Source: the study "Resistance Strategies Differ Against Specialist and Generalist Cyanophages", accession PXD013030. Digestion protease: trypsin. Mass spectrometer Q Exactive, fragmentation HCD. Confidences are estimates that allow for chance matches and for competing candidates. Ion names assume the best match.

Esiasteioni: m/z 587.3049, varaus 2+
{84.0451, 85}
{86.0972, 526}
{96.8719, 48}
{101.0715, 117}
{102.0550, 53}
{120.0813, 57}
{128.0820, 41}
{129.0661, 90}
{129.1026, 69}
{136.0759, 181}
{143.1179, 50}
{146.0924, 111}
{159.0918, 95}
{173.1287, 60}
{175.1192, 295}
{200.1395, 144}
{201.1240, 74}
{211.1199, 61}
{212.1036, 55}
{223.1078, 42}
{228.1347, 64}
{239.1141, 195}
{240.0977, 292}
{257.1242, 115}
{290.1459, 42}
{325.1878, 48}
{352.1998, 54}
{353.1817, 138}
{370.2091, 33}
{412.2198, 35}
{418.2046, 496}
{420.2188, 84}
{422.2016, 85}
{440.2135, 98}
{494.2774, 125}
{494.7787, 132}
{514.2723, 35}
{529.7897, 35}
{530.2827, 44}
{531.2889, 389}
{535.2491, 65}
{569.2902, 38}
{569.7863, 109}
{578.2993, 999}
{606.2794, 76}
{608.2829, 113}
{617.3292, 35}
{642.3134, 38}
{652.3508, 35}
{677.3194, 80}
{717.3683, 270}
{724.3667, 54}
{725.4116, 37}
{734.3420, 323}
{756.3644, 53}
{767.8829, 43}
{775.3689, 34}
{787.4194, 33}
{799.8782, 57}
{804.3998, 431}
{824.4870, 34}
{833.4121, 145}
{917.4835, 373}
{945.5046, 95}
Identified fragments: 84.0451 [Imm-Q-NH3] | 86.0972 [Imm-L/I] | 101.0715 [a(1)] | 129.0661 [GA internal] | 159.0918 [Imm-W] | 173.1287 [LS-CO internal] | 175.1192 [y(1)] | 201.1240 [LS internal] | 239.1141 [b(2)-H2O] | 240.0977 [b(2)-NH3] | 257.1242 [b(2)] | 290.1459 [y(2)] | 352.1998 [b(3)-H2O] | 353.1817 [b(3)-NH3] | 370.2091 [b(3)] | 418.2046 [y(4)] | 440.2135 [b(4)-NH3] | 514.2723 [y(9)-H2O^2+] | 531.2889 [y(5)] | 578.2993 [parent-H2O^2+] | 717.3683 [y(6)] | 804.3998 [y(7)] | 917.4835 [y(8)]
Proposed peptides:
1) QQLSWLGADR	firm
PTMs: none | Precursor mass error: +1.2 ppm | Intensity explained: 63% | Cleavages seen: 7 of 9 | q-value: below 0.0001 | Observed mass: 1172.595 Da | Stretches of unproven order: G7-A8